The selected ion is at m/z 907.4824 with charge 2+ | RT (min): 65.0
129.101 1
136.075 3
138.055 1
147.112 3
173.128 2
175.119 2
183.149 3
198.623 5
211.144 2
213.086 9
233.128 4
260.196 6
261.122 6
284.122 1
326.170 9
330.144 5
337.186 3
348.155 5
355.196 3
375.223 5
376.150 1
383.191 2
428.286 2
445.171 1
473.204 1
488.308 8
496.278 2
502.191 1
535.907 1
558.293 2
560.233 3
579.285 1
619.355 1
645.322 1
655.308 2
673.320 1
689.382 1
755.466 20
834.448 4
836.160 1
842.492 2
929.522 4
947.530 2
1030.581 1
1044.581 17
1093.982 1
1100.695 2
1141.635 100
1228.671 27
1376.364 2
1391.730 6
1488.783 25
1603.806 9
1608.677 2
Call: LPDPYSPPLSQTLVMR (90%)
Modifications: none | Elemental formula: C82H132N20O24S | Calculated monoisotopic mass: 1812.9444 Da | Precursor mass error: +3.2 ppm | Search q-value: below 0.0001
Assignments: 1141.635: y10, 1228.671: y11, 1488.783: y13, 1044.581: y9, 213.086: PD internal, 1603.806: y14, 326.170: b3, 1391.730: y12, 261.122: PY internal, 348.155: PYS internal, 330.144: PYS-H2O internal, 233.128: PY-CO internal, 834.448: y7, 929.522: y8-H2O, 560.233: PDPYS internal, 136.075: Y immonium, 183.149: a2, 947.530: y8, 655.308: b6-H2O, 211.144: b2, 175.119: y1, 619.355: y5, 673.320: b6, 645.322: a6, 473.204: PDPY internal, 376.150: DPY internal

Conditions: The biological material was derived from Schistosoma mansoni. Sample details: material: esophageal fragment of adult worm; time: adult, 45 days after mouse infection. Proteins were digested with trypsin. Instrument used: Q Exactive HF.